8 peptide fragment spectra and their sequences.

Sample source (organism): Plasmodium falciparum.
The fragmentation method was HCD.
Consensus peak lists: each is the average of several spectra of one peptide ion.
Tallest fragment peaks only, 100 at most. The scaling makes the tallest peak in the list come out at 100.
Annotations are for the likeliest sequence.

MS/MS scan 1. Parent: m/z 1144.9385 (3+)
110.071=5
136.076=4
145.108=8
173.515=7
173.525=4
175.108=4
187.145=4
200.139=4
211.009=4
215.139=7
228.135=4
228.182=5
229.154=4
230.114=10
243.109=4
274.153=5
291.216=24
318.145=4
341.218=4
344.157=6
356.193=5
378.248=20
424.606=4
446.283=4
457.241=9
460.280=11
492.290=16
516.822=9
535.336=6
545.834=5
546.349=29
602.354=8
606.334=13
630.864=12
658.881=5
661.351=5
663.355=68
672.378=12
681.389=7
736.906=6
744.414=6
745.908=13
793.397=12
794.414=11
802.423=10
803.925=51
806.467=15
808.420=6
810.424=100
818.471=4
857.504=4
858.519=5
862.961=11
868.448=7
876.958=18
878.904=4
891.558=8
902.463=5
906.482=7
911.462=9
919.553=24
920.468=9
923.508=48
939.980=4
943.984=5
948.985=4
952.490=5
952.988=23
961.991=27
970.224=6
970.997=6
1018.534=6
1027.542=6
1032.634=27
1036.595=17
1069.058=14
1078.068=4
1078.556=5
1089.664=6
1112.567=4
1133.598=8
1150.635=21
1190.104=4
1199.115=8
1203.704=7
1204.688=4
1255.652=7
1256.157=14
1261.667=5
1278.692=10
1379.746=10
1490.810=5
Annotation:
291.216,y1 +K[iTRAQ4plex]
378.248,y2 +S
492.290,y3 +N
606.334,y4 +N
663.355,y5 +G
810.424,y6 +F
923.508,y7 +I
1036.595,y8 +L
1150.635,y9 +N
1278.692,y10 +Q
1379.746,y11 +T
274.153,b1 +[iTRAQ4plex]-E
546.349,b2 +K[iTRAQ4plex]
806.467,b4 +PY
919.553,b5 +L
460.280,b5^2+
1032.634,b6 +L
516.822,b6^2+
1089.664,b7 +G
1203.704,b8 +N
602.354,b8^2+
630.864,b9^2+ +G
681.389,b10^2+ +T
1490.810,b11 +E
745.908,b11^2+
876.958,b13^2+ +DF
920.468,b14^2+ +S
970.997,b15^2+ +T
1027.542,b16^2+ +L
1078.068,b17^2+ +T
1199.115,b19^2+ +QN
1255.652,b20^2+ +L
793.397,y6-NH3
906.482,y7-NH3
1261.667,y10-NH3
672.378,b10-H2O^2+
736.906,b11-H2O^2+
794.414,b12-H2O^2+
868.448,b13-NH3^2+
911.462,b14-H2O^2+
961.991,b15-H2O^2+
1018.534,b16-H2O^2+
1069.058,b17-H2O^2+
1190.104,b19-H2O^2+
891.558,a5
187.145,int TL-CO
200.139,int NL-CO
215.139,int TL
228.135,int NL
230.114,int TQ
243.109,int QN
341.218,int NLI
344.157,int TQN
356.193,int QNL
457.241,int LTQN
136.076,imm. Y
145.108,cleaved tag
1078.556,b17^2+ isotope
1204.688,b8 isotope
1256.157,b20^2+ isotope
Interpretation: [iTRAQ4plex]-EK[iTRAQ4plex]PYLLGNGTEDFSTLTQNLIFGNNSK[iTRAQ4plex]
Chance of being right: 0.99
Runners-up: n/a
Intensity explained: 78%

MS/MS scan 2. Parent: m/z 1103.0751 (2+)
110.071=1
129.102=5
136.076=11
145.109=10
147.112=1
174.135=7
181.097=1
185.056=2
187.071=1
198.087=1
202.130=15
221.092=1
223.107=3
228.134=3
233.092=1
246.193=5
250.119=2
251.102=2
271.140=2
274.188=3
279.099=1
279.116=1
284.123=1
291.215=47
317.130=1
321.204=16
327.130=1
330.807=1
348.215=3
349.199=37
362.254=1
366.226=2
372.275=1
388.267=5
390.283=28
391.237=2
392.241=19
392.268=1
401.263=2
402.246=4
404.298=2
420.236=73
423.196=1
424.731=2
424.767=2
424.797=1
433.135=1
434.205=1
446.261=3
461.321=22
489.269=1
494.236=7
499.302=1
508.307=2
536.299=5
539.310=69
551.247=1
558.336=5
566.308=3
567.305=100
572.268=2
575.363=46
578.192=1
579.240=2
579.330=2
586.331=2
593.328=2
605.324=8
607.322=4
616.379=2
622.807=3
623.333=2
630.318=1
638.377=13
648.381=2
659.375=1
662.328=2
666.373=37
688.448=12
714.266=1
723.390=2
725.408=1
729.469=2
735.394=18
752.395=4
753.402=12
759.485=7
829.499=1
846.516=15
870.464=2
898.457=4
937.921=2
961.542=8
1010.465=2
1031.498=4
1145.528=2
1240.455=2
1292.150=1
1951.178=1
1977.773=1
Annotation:
291.215,y1 +K[iTRAQ4plex]
390.283,y2 +V
461.321,y3 +A
575.363,y4 +N
688.448,y5 +I
759.485,y6 +A
846.516,y7 +S
961.542,y8 +D
202.130,b1 +[iTRAQ4plex]-G
349.199,b2 +F
420.236,b3 +A
567.305,b4 +F
666.373,b5 +V
753.402,b6 +S
1031.498,b8 +YD
1145.528,b9 +N
274.188,y1-NH3
372.275,y2-H2O
558.336,y4-NH3
735.394,b6-H2O
898.457,b7-H2O
174.135,a1
321.204,a2
392.241,a3
539.310,a4
638.377,a5
725.408,a6
223.107,int SY-CO
228.134,int IN
233.092,int SY-H2O
251.102,int SY
279.099,int YD
136.076,imm. Y
145.109,cleaved tag
Interpretation: [iTRAQ4plex]-GFAFVSYDNVDSAINAVK[iTRAQ4plex]
Chance of being right: 0.99
Runners-up: n/a
Intensity explained: 82%

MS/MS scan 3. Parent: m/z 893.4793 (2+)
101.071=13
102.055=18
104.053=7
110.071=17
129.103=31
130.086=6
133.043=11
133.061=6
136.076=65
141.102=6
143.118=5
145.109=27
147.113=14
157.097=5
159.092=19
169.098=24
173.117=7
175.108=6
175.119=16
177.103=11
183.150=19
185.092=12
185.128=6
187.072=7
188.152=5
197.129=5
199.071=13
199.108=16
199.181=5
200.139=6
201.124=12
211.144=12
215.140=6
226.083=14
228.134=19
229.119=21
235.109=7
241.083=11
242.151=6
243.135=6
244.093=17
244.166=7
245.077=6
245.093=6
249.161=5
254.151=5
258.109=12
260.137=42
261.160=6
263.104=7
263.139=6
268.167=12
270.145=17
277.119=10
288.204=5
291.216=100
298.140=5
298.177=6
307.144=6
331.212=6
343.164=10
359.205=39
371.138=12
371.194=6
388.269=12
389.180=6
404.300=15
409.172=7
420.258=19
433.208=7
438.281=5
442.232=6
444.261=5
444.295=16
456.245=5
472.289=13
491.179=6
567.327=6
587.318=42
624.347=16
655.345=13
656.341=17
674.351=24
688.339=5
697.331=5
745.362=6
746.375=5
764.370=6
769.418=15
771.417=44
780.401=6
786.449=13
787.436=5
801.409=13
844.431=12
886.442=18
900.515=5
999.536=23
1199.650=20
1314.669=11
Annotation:
291.216,y1 +K[iTRAQ4plex]
420.258,y2 +E
567.327,y3 +F
624.347,y4 +G
771.417,y5 +F
886.442,y6 +D
999.536,y7 +L
1199.650,y9 +SL
1314.669,y10 +D
260.137,b1 +[iTRAQ4plex]-D
359.205,b2 +V
472.289,b3 +L
587.318,b4 +D
674.351,b5 +S
787.436,b6 +L
900.515,b7 +L
656.341,b5-H2O
769.418,b6-H2O
331.212,a2
444.295,a3
433.208,int LDFG
102.055,imm. E
145.109,cleaved tag
Interpretation: [iTRAQ4plex]-DVLDSLLDFGFEK[iTRAQ4plex]
Chance of being right: 0.99
Runners-up: n/a
Intensity explained: 40%

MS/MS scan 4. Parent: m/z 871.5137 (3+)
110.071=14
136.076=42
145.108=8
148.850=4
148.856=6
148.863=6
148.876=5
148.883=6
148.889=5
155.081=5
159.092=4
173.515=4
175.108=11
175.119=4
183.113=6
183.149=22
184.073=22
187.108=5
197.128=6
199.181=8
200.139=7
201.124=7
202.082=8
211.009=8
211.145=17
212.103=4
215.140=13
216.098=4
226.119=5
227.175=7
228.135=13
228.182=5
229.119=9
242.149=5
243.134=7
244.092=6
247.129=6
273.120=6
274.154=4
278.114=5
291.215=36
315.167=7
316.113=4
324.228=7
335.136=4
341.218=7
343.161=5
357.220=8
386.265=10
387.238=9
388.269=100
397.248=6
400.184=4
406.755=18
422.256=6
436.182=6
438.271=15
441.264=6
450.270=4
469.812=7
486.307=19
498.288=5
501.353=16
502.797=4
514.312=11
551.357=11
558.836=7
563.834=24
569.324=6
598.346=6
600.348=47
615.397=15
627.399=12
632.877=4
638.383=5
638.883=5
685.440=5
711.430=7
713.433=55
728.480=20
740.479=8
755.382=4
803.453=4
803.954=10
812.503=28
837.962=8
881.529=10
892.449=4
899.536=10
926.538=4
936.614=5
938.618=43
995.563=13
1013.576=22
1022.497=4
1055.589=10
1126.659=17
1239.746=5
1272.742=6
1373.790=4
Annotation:
291.215,y1 +K[iTRAQ4plex]
388.269,y2 +P
501.353,y3 +L
615.397,y4 +N
728.480,y5 +L
938.618,y7 +PI
469.812,y7^2+
1272.742,y10 +GNY
1373.790,y11 +T
274.154,b1 +[iTRAQ4plex]-E
387.238,b2 +L
486.307,b3 +V
600.348,b4 +N
713.433,b5 +I
812.503,b6 +V
899.536,b7 +S
1013.576,b8 +N
1126.659,b9 +L
1239.746,b10 +L
881.529,b7-H2O
995.563,b8-H2O
685.440,a5
183.149,int PI-CO
184.073,int SN-H2O
187.108,int VS
197.128,int LT-H2O
199.181,int LL-CO
200.139,int NI-CO
202.082,int SN
211.145,int PI
215.140,int LT
227.175,int LL
228.135,int NI
273.120,int TGN
278.114,int NY
315.167,int SNL
324.228,int PIL
335.136,int GNY
341.218,int NLL
436.182,int TGNY
438.271,int PILN
551.357,int PILNL
136.076,imm. Y
145.108,cleaved tag
Interpretation: [iTRAQ4plex]-ELVNIVSNLLTGNYPILNLPK[iTRAQ4plex]
Chance of being right: 0.99
Runners-up: n/a
Intensity explained: 66%

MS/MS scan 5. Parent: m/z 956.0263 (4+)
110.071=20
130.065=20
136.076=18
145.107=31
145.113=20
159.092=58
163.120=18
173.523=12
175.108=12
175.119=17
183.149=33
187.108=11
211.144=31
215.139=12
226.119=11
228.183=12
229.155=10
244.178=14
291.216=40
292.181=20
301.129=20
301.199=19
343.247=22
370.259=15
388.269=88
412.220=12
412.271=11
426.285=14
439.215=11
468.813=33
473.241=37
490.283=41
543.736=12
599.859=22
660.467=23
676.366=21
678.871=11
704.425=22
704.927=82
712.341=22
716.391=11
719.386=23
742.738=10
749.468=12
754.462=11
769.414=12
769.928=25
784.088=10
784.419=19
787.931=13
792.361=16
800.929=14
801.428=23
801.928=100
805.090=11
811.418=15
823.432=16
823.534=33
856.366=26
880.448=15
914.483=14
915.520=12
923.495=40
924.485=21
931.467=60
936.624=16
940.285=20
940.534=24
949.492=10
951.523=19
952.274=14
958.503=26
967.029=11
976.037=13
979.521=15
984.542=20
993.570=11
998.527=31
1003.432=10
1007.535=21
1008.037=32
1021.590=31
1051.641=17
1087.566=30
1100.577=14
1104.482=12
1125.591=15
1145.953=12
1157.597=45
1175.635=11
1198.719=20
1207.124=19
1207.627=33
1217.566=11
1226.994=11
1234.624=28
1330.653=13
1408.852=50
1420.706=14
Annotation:
291.216,y1 +K[iTRAQ4plex]
388.269,y2 +P
660.467,y3 +K[iTRAQ4plex]
823.534,y4 +Y
412.271,y4^2+
936.624,y5 +I
468.813,y5^2+
1051.641,y6 +D
1198.719,y7 +F
599.859,y7^2+
1408.852,y9 +PI
704.927,y9^2+
754.462,y10^2+ +V
292.181,b1 +[iTRAQ4plex]-F
439.215,b2 +M[Oxidation]
856.366,b6
1003.432,b7 +F
1104.482,b8 +T
1217.566,b9 +L
1330.653,b10 +I
801.928,b11^2+ +K[iTRAQ4plex]
914.483,b13^2+ +PQ
1007.535,b15^2+ +SV
1100.577,b16^2+ +W
1157.597,b17^2+ +N
1207.124,b18^2+ +V
370.259,y2-H2O
792.361,b6-CH4SO
949.492,b14-NH3^2+
998.527,b15-H2O^2+
951.523,parent-H2O^4+
183.149,int PI-CO
187.108,int SV
211.144,int PI
215.139,int TL
226.119,int PQ
301.129,int WN
412.220,int PQSV
473.241,int PIFD
712.341,int PQSVWN
136.076,imm. Y
159.092,imm. W
145.107,cleaved tag
1008.037,b15^2+ isotope
1207.627,b18^2+ isotope
Interpretation: [iTRAQ4plex]-FM[Oxidation]TNSDFTLIK[iTRAQ4plex]PQSVWNVPIFDIYK[iTRAQ4plex]PK[iTRAQ4plex]
Chance of being right: 0.99
Runners-up: n/a
Intensity explained: 55%
Protein match: High molecular weight rhoptry protein 3 (RhopH3, Q8I395)
Taxon: Plasmodium falciparum

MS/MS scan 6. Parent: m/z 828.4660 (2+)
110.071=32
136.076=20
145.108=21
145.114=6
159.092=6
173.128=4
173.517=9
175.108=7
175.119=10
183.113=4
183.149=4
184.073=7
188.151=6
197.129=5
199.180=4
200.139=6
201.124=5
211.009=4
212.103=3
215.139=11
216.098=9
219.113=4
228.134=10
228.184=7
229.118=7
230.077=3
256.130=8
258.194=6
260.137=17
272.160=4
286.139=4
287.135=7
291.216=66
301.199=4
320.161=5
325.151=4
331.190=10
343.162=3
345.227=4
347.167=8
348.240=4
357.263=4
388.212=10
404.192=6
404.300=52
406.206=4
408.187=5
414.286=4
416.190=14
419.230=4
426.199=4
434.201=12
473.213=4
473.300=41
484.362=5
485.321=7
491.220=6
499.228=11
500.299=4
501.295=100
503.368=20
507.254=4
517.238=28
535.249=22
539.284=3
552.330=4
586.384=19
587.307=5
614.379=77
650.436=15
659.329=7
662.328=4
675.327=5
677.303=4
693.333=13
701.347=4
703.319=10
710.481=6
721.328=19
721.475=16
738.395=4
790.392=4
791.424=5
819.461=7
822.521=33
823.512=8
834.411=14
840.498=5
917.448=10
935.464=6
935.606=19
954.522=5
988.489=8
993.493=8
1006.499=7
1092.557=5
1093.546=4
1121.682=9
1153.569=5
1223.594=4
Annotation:
291.216,y1 +K[iTRAQ4plex]
404.300,y2 +L
503.368,y3 +V
650.436,y4 +F
721.475,y5 +A
822.521,y6 +T
935.606,y7 +L
1121.682,y8 +W
260.137,b1 +[iTRAQ4plex]-D
347.167,b2 +S
434.201,b3 +S
535.249,b4 +T
721.328,b5 +W
834.411,b6 +L
935.464,b7 +T
1006.499,b8 +A
1153.569,b9 +F
416.190,b3-H2O
517.238,b4-H2O
703.319,b5-H2O
917.448,b7-H2O
988.489,b8-H2O
406.206,a3
507.254,a4
693.333,a5
819.461,parent-H2O^2+
320.161,int TAF
419.230,int TAFV
159.092,imm. W
145.108,cleaved tag
823.512,y6 isotope
Interpretation: [iTRAQ4plex]-DSSTWLTAFVLK[iTRAQ4plex]
Chance of being right: 0.99
Runners-up: n/a
Intensity explained: 43%

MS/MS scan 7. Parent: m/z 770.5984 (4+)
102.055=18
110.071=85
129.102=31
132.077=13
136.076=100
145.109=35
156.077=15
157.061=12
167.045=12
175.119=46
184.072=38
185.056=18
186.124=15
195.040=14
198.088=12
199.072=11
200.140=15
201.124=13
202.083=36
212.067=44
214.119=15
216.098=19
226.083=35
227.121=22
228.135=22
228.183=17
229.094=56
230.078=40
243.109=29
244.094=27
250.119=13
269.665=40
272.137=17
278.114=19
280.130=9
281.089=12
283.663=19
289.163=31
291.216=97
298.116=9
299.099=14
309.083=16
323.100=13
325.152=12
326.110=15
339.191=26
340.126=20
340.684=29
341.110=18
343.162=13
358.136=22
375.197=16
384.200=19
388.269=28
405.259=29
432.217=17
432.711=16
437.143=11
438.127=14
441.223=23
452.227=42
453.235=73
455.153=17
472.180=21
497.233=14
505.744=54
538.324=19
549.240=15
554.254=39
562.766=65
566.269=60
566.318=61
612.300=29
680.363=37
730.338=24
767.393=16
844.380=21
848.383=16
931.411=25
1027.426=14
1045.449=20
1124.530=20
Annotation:
175.119,y1 +R
289.163,y2 +N
452.227,y3 +Y
566.269,y4 +N
339.191,b2 +[iTRAQ4plex]-GH
453.235,b3 +N
227.121,b3^2+
566.318,b4 +I
283.663,b4^2+
680.363,b5 +N
340.684,b5^2+
767.393,b6 +S
384.200,b6^2+
441.223,b7^2+ +N
505.744,b8^2+ +E
1124.530,b9 +N
562.766,b9^2+
612.300,b10^2+ +V
272.137,y2-NH3
549.240,y4-NH3
1027.426,y8-NH3
375.197,b6-H2O^2+
432.217,b7-H2O^2+
432.711,b7-NH3^2+
497.233,b8-NH3^2+
554.254,b9-NH3^2+
538.324,a4
184.072,int NS-H2O
186.124,int NV-CO
200.140,int NI-CO
202.083,int NS
214.119,int NV
216.098,int NE-CO
226.083,int NE-H2O
228.135,int NI
229.094,int NN
230.078,int ND
243.109,int NQ
244.094,int NE
250.119,int NY-CO
278.114,int NY
325.152,int ENV-H2O
340.126,int NEN-H2O
343.162,int ENV
358.136,int NEN
472.180,int NQND
102.055,imm. E
110.071,imm. H
136.076,imm. Y
145.109,cleaved tag
Interpretation: [iTRAQ4plex]-GHNINSNENVNQNDLNNNSNYNYNR
Chance of being right: 0.99
Runners-up: n/a
Intensity explained: 70%
Protein match: Protein DOP1 homolog PFC0245c (PFC0245c, O97239)
Taxon: Plasmodium falciparum

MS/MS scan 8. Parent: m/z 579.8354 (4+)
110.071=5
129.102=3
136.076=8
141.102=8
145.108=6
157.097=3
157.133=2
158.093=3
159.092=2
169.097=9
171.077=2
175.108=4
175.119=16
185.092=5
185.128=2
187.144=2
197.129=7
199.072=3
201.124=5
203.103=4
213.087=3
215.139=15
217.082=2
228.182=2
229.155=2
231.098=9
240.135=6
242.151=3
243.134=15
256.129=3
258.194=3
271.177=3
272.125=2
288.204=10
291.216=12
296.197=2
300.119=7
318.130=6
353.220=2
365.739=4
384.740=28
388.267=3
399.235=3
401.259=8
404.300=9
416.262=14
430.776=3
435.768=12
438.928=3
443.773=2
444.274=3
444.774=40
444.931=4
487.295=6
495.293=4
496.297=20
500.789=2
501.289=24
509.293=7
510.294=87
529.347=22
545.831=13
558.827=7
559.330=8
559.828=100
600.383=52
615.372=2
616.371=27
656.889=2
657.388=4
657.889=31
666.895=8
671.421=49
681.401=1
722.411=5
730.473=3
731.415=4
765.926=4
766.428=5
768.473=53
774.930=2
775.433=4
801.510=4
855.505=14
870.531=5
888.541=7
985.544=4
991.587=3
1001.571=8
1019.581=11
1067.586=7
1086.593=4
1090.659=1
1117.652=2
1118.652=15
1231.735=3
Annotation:
175.119,y1 +R
288.204,y2 +L
416.262,y3 +Q
529.347,y4 +L
600.383,y5 +A
671.421,y6 +A
768.473,y7 +P
384.740,y7^2+
855.505,y8 +S
730.473,b4
365.739,b4^2+
801.510,b5 +A
401.259,b5^2+
888.541,b6 +S
444.774,b6^2+
1019.581,b7 +M
510.294,b7^2+
1118.652,b8 +V
559.828,b8^2+
1231.735,b9 +I
616.371,b9^2+
666.895,b10^2+ +T
731.415,b11^2+ +E
774.930,b12^2+ +S
158.093,y1-NH3
271.177,y2-NH3
399.235,y3-NH3
1067.586,y10-H2O
985.544,y17-H2O^2+
870.531,b6-H2O
435.768,b6-H2O^2+
1001.571,b7-H2O
501.289,b7-H2O^2+
657.889,b10-H2O^2+
722.411,b11-H2O^2+
765.926,b12-H2O^2+
991.587,a7
1090.659,a8
141.102,int PA-CO
157.097,int SP-CO
157.133,int AL-CO
169.097,int PA
185.092,int SP
185.128,int AL
187.144,int IT-CO
197.129,int IT-H2O
199.072,int ES-H2O
203.103,int TE-CO
213.087,int TE-H2O
215.139,int IT
217.082,int ES
231.098,int TE
240.135,int PAA
242.151,int LQ
256.129,int SPA
300.119,int TES-H2O
318.130,int TES
353.220,int PAAL
145.108,cleaved tag
766.428,b12-H2O^2+ isotope
775.433,b12^2+ isotope
Interpretation: [iTRAQ4plex]-ALK[iTRAQ4plex]EASMVITESPAALQLR
Chance of being right: 0.99
Runners-up: n/a
Intensity explained: 82%